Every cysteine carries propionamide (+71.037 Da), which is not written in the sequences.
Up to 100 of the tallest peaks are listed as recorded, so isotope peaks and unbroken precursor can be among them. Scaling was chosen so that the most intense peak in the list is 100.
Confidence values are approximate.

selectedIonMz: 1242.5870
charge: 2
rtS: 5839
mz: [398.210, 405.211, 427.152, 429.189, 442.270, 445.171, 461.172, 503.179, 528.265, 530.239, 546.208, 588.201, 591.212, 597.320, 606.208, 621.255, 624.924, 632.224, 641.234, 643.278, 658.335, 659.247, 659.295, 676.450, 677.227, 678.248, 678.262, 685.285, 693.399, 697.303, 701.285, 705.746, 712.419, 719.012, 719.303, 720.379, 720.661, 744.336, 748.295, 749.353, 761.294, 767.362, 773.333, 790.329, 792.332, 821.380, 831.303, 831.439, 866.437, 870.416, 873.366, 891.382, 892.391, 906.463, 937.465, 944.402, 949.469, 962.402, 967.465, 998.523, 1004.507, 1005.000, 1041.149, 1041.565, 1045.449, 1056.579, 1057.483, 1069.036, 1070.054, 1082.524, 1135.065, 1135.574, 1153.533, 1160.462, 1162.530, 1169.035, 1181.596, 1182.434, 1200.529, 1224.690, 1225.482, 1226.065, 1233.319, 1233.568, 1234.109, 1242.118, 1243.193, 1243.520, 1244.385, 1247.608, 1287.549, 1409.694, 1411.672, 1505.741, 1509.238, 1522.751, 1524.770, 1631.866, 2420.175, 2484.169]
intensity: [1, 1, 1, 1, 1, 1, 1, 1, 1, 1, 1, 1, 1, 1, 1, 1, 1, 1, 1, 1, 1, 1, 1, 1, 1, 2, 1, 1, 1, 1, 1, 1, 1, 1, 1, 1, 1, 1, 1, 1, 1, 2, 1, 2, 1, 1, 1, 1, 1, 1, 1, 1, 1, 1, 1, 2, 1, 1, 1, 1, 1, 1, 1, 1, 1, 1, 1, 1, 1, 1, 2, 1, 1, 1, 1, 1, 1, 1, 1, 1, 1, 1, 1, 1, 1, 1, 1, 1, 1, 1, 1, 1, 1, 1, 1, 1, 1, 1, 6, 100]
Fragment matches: y6 = 767.36, y7 = 866.44, y8 = 937.47, y12 = 1409.69, y13 = 1522.75, y18++ = 1004.51, y19++ = 1069.04, b5 = 606.21, b7 = 790.33, b8 = 891.38, b9 = 962.40, y6-H2O = 749.35, y13-NH3 = 1505.74, b5-H2O = 588.20, b6-H2O = 659.25, b8-H2O = 873.37, b9-H2O = 944.40, b10-H2O = 1057.48, prec-H2O++ = 1233.57, prec = 2484.17, y18++ isotope = 1005.00
Potential peptides:
* SEMEEALTAITEELAVSM(ox)KEEK	0.60
Precursor neutral mass: 2483.159 Da

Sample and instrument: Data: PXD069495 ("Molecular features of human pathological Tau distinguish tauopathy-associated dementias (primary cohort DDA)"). Source organism: Homo sapiens. Proteins were subjected to digestion with trypsin. The data come from timsTOF Pro.